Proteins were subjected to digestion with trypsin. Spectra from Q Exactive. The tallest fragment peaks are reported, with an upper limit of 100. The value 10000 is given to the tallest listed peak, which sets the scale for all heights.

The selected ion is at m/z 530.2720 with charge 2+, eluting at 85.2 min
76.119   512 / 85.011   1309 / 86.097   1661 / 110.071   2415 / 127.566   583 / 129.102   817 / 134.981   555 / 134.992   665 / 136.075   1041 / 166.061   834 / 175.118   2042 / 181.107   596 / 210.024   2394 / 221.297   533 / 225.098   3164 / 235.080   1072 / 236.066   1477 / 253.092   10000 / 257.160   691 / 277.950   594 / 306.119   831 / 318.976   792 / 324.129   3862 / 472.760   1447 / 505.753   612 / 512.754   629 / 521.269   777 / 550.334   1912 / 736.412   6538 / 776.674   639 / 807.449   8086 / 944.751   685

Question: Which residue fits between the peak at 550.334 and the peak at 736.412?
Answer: A difference of 186.078 is observed; it matches tryptophan (W), residue mass 186.079.

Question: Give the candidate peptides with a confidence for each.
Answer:
1) DHAWYIVR | confident

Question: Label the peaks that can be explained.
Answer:
175.118 y1
550.334 y4
736.412 y5
807.449 y6
472.760 y7^2
253.092 b2
324.129 b3
257.160 y2-NH3
235.080 b2-H2O
306.119 b3-H2O
225.098 a2
521.269 prec-H2O^2
86.097 imm(L/I)
110.071 imm(H)
136.075 imm(Y)

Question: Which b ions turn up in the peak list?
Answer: b2 and b3.

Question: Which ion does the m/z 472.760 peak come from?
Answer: m/z 472.760 is y7^2: the last 7 residues (HAWYIVR), charge 2+.

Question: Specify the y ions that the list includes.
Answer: y1, y4, y5, y6 and y7.